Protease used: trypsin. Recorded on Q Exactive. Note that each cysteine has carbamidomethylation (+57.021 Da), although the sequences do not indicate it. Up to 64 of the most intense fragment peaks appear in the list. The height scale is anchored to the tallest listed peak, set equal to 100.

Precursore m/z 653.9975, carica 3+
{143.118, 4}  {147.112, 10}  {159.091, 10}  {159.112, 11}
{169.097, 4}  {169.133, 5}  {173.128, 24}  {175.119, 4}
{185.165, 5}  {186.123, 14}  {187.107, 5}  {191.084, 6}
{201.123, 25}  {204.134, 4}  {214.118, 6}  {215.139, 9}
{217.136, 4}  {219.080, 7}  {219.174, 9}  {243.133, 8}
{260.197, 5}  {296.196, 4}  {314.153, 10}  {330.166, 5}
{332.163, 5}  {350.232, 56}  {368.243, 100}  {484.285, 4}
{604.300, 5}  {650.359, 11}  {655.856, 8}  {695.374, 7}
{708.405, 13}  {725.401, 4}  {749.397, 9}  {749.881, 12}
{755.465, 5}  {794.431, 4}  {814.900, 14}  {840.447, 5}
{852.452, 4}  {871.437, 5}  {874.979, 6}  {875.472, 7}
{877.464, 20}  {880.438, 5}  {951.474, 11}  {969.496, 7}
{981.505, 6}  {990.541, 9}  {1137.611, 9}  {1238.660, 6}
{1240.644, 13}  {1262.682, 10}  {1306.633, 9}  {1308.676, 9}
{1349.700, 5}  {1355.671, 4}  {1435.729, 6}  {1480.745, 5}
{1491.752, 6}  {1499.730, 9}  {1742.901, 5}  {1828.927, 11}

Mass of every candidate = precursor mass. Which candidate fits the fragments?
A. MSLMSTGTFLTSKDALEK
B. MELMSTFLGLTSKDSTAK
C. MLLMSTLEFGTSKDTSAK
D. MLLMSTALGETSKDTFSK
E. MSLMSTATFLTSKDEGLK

The peptide is MSLMSTATFLTSKDEGLK (E). b and y ions with a match: 6 for A, 2 for B, 2 for C, 2 for D and 11 for E.

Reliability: confident
Fragment annotation:
147.112	y1
159.112	y3++
191.084	a2
219.080	b2
260.197	y2
314.153	b3-H2O
332.163	b3
749.397	y14++
877.464	y8
990.541	y9
1137.611	y10
1238.660	y11
1480.745	y14-NH3
1828.927	y17